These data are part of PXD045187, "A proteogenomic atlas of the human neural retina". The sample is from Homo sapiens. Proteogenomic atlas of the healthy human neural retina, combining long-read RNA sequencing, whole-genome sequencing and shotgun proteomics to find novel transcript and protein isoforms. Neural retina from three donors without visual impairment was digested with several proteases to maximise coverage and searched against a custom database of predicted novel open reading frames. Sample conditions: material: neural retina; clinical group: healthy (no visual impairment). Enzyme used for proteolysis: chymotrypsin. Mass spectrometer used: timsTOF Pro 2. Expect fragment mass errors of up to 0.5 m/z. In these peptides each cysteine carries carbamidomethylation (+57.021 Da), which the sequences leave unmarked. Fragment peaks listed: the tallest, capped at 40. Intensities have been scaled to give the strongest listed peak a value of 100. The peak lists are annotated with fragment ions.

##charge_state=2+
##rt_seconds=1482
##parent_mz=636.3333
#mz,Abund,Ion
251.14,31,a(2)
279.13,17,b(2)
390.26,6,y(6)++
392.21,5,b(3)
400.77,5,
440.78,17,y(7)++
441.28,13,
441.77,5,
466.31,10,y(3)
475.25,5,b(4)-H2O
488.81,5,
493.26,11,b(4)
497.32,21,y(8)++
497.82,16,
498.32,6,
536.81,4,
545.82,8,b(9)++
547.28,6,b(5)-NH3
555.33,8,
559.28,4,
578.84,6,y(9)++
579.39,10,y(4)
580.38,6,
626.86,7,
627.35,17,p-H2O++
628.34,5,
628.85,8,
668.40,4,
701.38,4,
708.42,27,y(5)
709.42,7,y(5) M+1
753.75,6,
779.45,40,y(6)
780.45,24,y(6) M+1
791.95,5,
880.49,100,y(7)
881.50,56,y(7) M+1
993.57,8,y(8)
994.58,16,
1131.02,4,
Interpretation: DYITAEIKRY
Confidence: confident
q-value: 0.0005
Taxon: Homo sapiens
Stretches of unproven order: K8-R9